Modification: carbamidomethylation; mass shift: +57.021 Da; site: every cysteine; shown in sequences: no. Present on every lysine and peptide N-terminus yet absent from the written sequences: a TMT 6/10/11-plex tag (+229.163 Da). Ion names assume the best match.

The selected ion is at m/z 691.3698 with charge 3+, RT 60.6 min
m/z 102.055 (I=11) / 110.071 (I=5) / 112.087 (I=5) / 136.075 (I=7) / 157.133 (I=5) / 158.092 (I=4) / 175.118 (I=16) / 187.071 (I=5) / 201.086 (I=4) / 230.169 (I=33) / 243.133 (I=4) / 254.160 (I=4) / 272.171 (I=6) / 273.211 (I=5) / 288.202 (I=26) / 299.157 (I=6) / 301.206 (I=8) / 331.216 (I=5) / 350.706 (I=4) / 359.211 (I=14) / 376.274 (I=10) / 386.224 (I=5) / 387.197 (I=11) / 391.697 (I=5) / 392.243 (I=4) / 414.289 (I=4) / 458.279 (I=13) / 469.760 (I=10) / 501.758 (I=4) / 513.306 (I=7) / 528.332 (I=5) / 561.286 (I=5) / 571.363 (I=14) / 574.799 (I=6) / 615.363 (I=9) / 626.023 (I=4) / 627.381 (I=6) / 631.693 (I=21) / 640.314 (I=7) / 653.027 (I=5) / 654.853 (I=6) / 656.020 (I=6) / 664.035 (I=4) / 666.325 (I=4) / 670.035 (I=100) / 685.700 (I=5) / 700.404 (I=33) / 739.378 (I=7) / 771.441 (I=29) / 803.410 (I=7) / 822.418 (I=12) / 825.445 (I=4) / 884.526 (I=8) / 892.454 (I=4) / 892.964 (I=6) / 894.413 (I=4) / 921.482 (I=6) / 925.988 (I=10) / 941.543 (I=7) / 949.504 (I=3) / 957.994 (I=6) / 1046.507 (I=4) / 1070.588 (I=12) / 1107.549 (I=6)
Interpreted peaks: y(3) +PRD at 387.197, y(8) 2+ at 501.758, b(1) +E at 359.211, b(2) +V at 458.279, b(3) +L at 571.363, b(4) +E at 700.404, b(5) +A at 771.441, b(6) +L at 884.526, b(7) +G at 941.543, b(8) +E at 1070.588, y(5)-NH3 at 640.314, y(6)-NH3 at 739.378, y(8)-CH4SO 2+ at 469.760, a(1) at 331.216, precursor-CH4SO 3+ at 670.035, precursor-NH3 3+ at 685.700, imm. E at 102.055, imm. R-NH3 at 112.087, tag ion at 230.169
Candidate sequences:
* EVLEALGEVM[Oxidation]VNRPRD	99%
Modifications: oxidation on M10
Taxon: Mus musculus
Neutral mass: 2071.088 Da
Residues whose order the peaks leave open: V9-R13, P14-D16

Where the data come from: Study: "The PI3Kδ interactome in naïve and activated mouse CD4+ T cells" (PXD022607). The sample originates from Mus musculus. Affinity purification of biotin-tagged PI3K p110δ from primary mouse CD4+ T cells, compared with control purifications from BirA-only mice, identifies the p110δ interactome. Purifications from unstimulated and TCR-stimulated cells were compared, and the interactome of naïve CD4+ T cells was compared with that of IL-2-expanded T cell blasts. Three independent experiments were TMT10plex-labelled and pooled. Recorded for this sample: material: CD4+ T cell blasts; extract: streptavidin affinity purification; mixed: p110δ-AviTag vs control pull-down, unstimulated vs TCR-stimulated. Enzymatic digestion was performed using trypsin. Fragmentation by HCD; spectra measured on Q Exactive Plus.